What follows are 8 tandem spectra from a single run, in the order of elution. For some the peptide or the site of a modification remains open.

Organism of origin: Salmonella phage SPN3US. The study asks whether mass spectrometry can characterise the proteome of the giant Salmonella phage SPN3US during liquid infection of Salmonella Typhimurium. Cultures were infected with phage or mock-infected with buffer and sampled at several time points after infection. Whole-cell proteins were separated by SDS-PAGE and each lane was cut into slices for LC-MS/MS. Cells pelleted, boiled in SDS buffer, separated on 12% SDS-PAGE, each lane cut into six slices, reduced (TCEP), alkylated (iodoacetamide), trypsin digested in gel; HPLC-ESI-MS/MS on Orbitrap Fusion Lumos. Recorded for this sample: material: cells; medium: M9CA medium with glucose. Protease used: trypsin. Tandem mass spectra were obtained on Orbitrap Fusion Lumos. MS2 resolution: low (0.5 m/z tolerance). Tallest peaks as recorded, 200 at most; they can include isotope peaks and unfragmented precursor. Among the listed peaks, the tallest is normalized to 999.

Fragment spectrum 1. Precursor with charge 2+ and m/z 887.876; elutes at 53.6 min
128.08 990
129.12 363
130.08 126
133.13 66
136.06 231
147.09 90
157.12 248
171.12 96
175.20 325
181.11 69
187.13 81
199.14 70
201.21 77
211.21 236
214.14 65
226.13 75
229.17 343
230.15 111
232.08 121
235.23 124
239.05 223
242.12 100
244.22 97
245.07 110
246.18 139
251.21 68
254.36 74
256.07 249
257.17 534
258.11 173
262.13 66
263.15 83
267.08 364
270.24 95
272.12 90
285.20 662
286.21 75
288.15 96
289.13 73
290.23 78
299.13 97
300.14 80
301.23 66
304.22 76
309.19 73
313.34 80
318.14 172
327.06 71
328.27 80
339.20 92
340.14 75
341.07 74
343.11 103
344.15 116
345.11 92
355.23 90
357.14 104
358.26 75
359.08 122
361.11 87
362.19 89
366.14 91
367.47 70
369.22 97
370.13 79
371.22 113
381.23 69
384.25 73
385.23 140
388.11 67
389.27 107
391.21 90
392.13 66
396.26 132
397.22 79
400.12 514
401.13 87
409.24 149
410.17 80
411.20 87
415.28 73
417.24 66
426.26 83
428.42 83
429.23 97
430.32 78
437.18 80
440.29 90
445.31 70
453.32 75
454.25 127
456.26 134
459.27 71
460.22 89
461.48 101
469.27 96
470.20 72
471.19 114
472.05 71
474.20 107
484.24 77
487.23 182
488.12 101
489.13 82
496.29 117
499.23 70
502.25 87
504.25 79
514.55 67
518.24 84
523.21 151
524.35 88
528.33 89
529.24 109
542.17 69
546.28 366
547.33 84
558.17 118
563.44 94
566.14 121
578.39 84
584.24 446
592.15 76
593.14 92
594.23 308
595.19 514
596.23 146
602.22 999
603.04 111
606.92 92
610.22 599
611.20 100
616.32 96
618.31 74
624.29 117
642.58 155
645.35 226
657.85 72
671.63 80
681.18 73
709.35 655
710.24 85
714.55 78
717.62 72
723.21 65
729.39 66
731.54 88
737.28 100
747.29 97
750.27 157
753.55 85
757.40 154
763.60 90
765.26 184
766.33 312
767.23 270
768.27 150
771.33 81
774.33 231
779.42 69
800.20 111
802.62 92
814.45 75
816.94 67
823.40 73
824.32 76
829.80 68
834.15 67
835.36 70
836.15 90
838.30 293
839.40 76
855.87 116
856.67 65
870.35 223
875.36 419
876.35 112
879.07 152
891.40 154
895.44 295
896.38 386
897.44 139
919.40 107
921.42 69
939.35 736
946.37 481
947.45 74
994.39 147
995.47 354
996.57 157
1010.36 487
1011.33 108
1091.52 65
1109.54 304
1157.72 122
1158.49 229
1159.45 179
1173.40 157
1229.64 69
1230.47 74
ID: [Acetyl]-IEDSDYATEVSNM[Oxidation]SR
Probability: 85%
Formula: C71H111N19O32S; Calculated mass: 1773.7363 Da
Peak labels: 128.08 a1 | 136.06 Imm-Y | 175.20 y1 | 245.07 y2-NH3 | 257.17 a2 | 262.13 y2 | 267.08 b2-H2O | 285.20 b2 | 400.12 b3 | 401.13 b3 isotope | 409.24 y3 | 487.23 b4 | 523.21 y4 | 584.24 b5-H2O | 602.22 b5 | 603.04 b5 isotope | 610.22 y5 | 611.20 y5 isotope | 709.35 y6 | 710.24 y6 isotope | 737.28 a6 | 747.29 b6-H2O | 765.26 b6 | 838.30 y7 | 839.40 y7 isotope | 879.07 precursor-H2O++ | 921.42 y8-H2O | 939.35 y8 | 1010.36 y9 | 1011.33 y9 isotope | 1173.40 y10

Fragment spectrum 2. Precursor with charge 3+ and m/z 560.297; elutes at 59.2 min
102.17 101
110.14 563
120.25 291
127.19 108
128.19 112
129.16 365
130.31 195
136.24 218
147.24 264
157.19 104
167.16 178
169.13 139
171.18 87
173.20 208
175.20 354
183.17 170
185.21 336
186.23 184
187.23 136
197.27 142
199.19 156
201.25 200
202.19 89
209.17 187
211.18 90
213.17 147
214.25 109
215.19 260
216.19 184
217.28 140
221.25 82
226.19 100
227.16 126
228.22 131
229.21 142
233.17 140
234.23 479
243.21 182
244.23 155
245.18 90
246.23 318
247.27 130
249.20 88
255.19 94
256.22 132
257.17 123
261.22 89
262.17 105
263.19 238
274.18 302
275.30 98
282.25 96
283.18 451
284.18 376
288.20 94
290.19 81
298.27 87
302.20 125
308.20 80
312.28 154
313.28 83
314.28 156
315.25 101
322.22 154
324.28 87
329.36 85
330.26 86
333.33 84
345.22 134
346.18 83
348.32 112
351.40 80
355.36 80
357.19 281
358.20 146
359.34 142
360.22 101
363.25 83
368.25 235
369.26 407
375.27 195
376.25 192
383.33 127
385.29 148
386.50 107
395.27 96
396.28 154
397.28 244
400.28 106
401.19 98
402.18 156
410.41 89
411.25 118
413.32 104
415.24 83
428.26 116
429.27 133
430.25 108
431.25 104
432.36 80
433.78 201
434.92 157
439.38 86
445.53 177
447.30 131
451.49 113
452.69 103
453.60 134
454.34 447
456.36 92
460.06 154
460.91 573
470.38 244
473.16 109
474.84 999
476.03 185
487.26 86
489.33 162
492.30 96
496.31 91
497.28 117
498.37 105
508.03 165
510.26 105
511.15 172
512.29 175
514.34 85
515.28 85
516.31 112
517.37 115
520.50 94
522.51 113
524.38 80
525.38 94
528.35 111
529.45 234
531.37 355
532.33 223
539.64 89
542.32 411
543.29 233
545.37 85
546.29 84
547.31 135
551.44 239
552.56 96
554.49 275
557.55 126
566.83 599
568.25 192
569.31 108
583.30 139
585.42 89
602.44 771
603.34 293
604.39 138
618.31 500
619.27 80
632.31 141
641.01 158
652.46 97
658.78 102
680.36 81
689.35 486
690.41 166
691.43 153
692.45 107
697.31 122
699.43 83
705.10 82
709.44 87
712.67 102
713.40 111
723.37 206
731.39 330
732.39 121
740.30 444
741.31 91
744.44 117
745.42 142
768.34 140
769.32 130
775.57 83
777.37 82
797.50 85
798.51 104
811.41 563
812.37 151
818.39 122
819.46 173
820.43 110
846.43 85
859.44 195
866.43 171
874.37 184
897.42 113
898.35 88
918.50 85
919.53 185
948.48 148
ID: [Delta:H(2)C(2)]-VEVRDDAHLAALESK
Probability: 55%
Peak labels: 110.14 Imm-H | 129.16 y1-H2O | 234.23 y2 | 255.19 b2 | 274.18 y5++ | 363.25 y3 | 470.38 y9++ | 474.84 b8++ | 510.26 b4 | 531.37 b9++ | 547.31 y5 | 566.83 b10++ | 585.42 y11++ | 602.44 b11++ | 618.31 y6 | 619.27 y6 isotope | 731.39 y7 | 732.39 y7 isotope | 740.30 b6 | 741.31 b6 isotope | 777.37 y14++ | 811.41 b7 | 812.37 b7 isotope | 948.48 b8

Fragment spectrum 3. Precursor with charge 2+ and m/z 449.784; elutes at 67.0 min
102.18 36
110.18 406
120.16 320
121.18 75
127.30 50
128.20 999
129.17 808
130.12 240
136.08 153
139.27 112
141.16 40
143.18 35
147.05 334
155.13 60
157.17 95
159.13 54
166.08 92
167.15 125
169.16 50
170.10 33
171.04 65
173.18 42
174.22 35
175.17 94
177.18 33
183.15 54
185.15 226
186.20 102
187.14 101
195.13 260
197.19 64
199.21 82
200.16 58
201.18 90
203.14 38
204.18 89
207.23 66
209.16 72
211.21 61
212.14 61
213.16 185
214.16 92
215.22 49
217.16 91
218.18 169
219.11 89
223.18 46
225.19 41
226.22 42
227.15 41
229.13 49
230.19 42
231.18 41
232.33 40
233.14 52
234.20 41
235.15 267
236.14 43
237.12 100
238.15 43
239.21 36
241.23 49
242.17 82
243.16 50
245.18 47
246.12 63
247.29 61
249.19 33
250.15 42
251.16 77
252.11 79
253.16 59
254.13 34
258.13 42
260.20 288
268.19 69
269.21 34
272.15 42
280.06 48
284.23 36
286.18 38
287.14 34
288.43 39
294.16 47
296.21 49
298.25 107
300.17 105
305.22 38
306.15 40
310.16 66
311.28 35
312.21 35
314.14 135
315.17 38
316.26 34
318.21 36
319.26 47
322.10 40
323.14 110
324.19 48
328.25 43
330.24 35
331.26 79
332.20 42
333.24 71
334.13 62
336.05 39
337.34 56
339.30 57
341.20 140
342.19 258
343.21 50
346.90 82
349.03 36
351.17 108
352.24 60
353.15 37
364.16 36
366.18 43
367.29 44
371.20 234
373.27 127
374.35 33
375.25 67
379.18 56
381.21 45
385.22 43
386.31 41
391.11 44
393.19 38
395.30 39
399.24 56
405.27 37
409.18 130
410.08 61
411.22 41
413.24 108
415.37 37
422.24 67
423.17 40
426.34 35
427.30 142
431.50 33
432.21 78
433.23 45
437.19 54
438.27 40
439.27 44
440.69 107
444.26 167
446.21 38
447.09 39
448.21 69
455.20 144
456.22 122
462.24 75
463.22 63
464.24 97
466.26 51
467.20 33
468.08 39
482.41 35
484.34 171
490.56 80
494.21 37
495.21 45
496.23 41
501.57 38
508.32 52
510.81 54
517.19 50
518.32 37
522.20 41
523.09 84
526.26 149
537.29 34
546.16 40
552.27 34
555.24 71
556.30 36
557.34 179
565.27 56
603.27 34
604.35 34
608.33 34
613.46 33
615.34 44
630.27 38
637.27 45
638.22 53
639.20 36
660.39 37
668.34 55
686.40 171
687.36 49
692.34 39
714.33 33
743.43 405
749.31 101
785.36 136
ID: [Acetyl]-LGELAIIK
Probability: 85%
Formula: C42H75N9O12; Calculated mass: 897.5535 Da
Peak labels: 128.20 a1 | 147.05 y1 | 185.15 a2 | 195.13 b2-H2O | 213.16 b2 | 242.17 y2-H2O | 260.20 y2 | 314.14 a3 | 342.19 b3 | 373.27 y3 | 374.35 y3 isotope | 440.69 precursor-H2O++ | 444.26 y4 | 455.20 b4 | 526.26 b5 | 557.34 y5 | 686.40 y6 | 687.36 y6 isotope | 743.43 y7

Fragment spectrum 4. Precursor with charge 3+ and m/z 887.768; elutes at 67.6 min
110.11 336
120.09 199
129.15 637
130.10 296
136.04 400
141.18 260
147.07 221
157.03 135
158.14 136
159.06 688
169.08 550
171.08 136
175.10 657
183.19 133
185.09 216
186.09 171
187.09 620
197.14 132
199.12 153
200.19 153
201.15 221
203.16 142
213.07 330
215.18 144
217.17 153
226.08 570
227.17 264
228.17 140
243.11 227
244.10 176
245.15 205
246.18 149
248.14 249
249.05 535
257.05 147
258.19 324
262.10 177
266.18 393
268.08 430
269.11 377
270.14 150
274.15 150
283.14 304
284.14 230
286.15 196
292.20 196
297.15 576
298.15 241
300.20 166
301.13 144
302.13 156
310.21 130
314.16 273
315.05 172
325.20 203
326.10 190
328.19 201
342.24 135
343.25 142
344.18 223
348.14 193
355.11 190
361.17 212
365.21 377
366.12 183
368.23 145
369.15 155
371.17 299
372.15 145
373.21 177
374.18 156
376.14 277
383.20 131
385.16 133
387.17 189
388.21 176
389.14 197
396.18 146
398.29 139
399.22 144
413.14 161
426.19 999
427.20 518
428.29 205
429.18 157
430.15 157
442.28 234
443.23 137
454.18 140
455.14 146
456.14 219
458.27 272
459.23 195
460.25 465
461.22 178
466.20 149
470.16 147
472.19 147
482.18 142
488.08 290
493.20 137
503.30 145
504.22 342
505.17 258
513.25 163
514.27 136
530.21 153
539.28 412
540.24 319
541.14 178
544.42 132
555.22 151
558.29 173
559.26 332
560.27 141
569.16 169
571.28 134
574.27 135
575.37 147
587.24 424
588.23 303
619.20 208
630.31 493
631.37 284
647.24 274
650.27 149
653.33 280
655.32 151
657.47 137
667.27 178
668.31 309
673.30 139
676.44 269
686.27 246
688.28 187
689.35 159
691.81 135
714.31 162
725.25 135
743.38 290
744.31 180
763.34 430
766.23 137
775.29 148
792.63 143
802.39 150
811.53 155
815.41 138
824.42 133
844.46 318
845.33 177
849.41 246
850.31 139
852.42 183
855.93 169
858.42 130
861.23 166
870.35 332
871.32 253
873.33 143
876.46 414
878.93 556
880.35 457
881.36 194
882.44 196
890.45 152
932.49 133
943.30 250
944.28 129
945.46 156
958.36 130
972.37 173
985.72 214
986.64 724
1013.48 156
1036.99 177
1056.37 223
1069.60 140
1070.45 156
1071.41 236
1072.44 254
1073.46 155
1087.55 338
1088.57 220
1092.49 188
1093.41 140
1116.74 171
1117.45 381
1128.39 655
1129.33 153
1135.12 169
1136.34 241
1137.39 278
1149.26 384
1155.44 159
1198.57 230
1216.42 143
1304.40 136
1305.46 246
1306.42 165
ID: AAGQM[Oxidation]VNQGTPMSGVEDQTIAVVVSR
Probability: 90%
Formula: C109H185N33O40S2; Calculated mass: 2660.2898 Da
Peak labels: 175.10 y1 | 200.19 b3 | 262.10 y2 | 328.19 b4 | 361.17 y3 | 460.25 y4 | 461.22 y4 isotope | 559.26 y5 | 560.27 y5 isotope | 574.27 b6 | 630.31 y6 | 688.28 b7 | 743.38 y7 | 744.31 y7 isotope | 844.46 y8 | 873.33 b9 | 1071.41 b11 | 1087.55 y10 | 1088.57 y10 isotope

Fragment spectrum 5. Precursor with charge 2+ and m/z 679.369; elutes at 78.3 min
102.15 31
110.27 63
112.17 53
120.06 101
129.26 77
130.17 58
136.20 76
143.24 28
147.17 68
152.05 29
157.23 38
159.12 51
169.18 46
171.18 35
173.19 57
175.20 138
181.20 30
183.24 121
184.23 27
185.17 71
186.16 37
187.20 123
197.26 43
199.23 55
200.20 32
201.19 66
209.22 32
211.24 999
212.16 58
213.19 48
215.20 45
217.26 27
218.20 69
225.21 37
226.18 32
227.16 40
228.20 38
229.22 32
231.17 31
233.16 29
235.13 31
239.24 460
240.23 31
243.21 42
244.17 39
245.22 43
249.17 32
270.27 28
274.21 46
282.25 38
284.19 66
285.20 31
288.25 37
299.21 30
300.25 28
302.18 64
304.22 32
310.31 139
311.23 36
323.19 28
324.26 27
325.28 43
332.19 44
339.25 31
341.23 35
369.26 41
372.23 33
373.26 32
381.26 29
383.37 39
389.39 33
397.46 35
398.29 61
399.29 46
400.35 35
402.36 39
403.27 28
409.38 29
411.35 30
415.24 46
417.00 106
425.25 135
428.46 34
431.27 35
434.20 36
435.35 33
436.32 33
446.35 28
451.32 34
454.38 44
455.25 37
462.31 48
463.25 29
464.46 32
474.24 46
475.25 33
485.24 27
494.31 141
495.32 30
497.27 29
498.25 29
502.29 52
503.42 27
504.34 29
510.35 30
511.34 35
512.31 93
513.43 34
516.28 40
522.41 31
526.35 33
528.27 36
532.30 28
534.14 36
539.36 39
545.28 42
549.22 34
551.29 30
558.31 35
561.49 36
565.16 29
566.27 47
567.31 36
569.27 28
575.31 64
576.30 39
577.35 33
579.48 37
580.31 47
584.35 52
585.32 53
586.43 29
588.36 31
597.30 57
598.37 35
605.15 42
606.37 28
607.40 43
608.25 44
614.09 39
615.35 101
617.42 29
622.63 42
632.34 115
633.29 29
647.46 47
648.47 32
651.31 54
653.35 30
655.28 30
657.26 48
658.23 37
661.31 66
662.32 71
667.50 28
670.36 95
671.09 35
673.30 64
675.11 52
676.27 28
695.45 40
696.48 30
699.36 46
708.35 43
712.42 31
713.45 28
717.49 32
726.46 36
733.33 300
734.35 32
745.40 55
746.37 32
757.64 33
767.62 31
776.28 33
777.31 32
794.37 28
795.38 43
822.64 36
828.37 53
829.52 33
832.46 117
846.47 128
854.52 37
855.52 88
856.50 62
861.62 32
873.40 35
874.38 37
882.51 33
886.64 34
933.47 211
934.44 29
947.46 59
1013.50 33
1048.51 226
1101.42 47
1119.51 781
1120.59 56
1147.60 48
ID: [Delta:H(2)C(2)]-LVADSITSQLER
Probability: 80%
Peak labels: 175.20 y1 | 211.24 a2 | 239.24 b2 | 282.25 a3 | 304.22 y2 | 310.31 b3 | 425.25 b4 | 494.31 b5-H2O | 495.32 b5-H2O isotope | 512.31 b5 | 513.43 b5 isotope | 545.28 y4 | 615.35 y5-NH3 | 632.34 y5 | 633.29 y5 isotope | 670.36 precursor-H2O++ | 708.35 b7-H2O | 726.46 b7 | 733.33 y6 | 734.35 y6 isotope | 846.47 y7 | 933.47 y8 | 934.44 y8 isotope | 1048.51 y9 | 1119.51 y10 | 1120.59 y10 isotope

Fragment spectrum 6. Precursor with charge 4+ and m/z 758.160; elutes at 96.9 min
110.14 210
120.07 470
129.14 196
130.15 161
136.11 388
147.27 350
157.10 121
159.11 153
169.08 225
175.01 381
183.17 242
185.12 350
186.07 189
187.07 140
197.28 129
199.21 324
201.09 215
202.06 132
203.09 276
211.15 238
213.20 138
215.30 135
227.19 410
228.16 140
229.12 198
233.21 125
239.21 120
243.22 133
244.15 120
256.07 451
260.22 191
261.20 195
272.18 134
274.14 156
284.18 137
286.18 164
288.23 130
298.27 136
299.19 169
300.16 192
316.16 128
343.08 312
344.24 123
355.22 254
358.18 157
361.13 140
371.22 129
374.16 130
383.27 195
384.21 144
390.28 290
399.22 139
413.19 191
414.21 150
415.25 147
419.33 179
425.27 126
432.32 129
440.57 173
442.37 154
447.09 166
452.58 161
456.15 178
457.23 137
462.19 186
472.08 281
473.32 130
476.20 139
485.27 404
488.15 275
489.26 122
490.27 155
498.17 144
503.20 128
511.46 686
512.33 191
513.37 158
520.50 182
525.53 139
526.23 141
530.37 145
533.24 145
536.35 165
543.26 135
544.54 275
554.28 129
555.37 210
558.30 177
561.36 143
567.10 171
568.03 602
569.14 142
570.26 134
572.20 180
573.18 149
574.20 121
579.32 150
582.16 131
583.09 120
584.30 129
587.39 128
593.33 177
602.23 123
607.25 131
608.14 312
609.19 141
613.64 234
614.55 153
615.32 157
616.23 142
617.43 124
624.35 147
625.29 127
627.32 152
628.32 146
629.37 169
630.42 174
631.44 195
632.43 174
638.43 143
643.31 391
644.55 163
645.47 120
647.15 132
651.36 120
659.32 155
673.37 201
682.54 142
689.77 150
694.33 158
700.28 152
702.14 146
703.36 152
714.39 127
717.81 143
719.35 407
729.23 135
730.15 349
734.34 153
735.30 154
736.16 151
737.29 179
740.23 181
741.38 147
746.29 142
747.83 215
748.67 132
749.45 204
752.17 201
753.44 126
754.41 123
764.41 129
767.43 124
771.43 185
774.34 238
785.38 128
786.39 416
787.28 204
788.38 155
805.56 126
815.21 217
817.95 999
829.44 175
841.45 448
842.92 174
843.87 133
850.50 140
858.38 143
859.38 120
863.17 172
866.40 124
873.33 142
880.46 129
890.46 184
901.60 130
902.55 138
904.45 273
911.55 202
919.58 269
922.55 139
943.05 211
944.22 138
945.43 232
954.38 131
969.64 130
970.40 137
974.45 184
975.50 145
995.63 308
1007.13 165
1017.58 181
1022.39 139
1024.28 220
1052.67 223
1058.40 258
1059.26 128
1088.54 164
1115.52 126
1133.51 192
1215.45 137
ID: DSASFAPLHNPAHLIGIAEALK[Carbamidomethyl]SFPQLK
Probability: 75%
Peak labels: 110.14 Imm-H | 120.07 Imm-F | 147.27 y1 | 175.01 a2 | 185.12 b2-H2O | 203.09 b2 | 256.07 b3-H2O | 260.22 y2 | 274.14 b3 | 343.08 b4-H2O | 361.13 b4 | 485.27 y4 | 579.32 b6 | 608.14 y16+++ | 719.35 y6 | 730.15 b14++ or y13++ | 786.39 b15++ or y14++ | 817.95 y22+++ | 841.45 y23+++ | 904.45 y7 | 911.55 y16++ | 995.63 y18++ | 1007.13 b20++ | 1017.58 y8 | 1052.67 y19++ | 1088.54 y9

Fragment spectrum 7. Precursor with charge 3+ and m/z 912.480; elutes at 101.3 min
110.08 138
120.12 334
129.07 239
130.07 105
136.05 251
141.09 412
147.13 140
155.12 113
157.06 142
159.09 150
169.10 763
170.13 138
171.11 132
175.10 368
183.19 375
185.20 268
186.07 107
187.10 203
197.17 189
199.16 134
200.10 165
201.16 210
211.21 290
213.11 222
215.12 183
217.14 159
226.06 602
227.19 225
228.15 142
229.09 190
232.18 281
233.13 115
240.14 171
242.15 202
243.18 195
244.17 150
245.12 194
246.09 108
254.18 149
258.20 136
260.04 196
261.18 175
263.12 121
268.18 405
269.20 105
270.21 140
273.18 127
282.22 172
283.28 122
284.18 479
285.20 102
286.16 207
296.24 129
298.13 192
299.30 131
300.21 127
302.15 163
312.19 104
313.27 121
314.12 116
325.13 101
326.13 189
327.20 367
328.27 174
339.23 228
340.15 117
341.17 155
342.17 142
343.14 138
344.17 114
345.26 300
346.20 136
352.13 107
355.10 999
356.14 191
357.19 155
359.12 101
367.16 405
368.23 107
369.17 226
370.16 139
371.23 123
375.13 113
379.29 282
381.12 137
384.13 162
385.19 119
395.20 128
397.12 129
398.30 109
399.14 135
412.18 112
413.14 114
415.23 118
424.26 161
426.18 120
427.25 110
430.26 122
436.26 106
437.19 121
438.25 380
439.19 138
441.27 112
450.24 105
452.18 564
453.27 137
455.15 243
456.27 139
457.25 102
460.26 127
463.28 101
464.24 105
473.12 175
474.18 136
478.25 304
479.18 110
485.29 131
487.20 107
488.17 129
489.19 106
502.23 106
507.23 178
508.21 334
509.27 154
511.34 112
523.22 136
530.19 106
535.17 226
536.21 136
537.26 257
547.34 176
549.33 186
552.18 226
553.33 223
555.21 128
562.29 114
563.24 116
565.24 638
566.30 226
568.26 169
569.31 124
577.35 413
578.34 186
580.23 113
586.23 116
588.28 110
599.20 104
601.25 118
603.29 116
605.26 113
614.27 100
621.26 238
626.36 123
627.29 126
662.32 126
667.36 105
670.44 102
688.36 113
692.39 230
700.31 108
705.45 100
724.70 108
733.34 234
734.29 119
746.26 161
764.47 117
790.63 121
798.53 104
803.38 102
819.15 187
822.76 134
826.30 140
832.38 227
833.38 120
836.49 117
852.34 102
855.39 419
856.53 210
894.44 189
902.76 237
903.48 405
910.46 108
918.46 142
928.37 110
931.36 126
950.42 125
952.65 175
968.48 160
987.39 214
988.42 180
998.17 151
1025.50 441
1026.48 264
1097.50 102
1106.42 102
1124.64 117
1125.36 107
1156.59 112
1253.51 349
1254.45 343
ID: [Delta:H(2)C(2)]-AAGEPLPAVVPAGPDNPMGLYALYIGR
Probability: 90%
Calculated mass: 2734.4153 Da
Peak labels: 136.05 Imm-Y | 141.09 a2 | 157.06 y1-H2O | 169.10 b2 | 175.10 y1 | 226.06 b3 | 232.18 y2 | 327.20 y3-H2O | 345.26 y3 | 355.10 b4 | 356.14 b4 isotope | 452.18 b5 | 453.27 b5 isotope | 508.21 y4 | 509.27 y4 isotope | 565.24 b6 | 566.30 b6 isotope | 621.26 y5 | 627.29 b14++ or y11++ | 662.32 b7 | 692.39 y6 | 733.34 b8 | 734.29 b8 isotope | 832.38 b9 | 833.38 b9 isotope | 855.39 y7 | 856.53 y7 isotope | 952.65 y18++ | 968.48 y8 | 1025.50 y9 | 1026.48 y9 isotope | 1156.59 y10 or b13 | 1253.51 y11 or b14

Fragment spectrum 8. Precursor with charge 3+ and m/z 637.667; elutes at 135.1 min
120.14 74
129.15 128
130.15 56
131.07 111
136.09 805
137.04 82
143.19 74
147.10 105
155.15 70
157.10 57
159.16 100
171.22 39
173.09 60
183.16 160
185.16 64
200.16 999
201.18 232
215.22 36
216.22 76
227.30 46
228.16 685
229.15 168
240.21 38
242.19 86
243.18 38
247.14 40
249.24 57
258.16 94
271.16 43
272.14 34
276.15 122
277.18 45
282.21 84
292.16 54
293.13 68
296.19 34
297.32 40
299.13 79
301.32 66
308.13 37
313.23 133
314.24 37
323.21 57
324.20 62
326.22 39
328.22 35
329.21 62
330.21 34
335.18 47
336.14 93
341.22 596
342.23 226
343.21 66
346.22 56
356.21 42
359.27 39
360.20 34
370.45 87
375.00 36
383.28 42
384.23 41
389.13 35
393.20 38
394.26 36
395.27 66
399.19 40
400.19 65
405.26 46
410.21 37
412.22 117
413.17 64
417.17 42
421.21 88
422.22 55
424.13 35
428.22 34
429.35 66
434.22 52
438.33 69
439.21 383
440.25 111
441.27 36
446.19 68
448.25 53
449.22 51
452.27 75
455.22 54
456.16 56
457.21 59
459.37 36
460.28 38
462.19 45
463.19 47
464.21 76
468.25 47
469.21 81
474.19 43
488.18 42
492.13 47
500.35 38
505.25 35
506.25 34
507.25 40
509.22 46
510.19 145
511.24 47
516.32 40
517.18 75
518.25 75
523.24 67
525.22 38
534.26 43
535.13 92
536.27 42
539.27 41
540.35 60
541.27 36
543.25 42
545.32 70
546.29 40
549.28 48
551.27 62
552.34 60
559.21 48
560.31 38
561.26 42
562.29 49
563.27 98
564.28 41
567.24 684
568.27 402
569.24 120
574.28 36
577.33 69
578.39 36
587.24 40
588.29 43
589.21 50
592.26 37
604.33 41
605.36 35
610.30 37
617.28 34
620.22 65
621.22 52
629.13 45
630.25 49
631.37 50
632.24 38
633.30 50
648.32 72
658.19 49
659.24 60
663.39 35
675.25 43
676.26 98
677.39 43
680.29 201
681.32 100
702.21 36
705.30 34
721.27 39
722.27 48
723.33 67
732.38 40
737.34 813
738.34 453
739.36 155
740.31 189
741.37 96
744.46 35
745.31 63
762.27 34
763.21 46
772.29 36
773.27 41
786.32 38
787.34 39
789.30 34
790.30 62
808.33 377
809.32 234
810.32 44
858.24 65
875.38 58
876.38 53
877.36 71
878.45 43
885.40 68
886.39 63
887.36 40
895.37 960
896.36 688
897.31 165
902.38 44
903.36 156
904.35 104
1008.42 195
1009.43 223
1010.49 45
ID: NLIAGVN[Deamidated]GYISAGIGAYEK
Probability: 90%
Formula: C86H135N21O28; Calculated mass: 1909.9785 Da; From protein: Uncharacterized protein (SPN3US_0054, G5DEE7)
Peak labels: 136.09 Imm-Y | 147.10 y1 | 200.16 a2 | 228.16 b2 | 258.16 y2-H2O | 276.15 y2 | 313.23 a3 | 341.22 b3 | 412.22 b4 | 421.21 y3-H2O | 439.21 y3 | 440.25 y3 isotope | 469.21 b5 | 510.19 y4 | 511.24 y4 isotope | 567.24 y5 | 680.29 y6 | 681.32 y6 isotope | 737.34 y7 | 738.34 y7 isotope | 740.31 b8 | 741.37 b8 isotope | 808.33 y8 | 809.32 y8 isotope | 895.37 y9 | 896.36 y9 isotope | 903.36 b9 | 904.35 b9 isotope | 1008.42 y10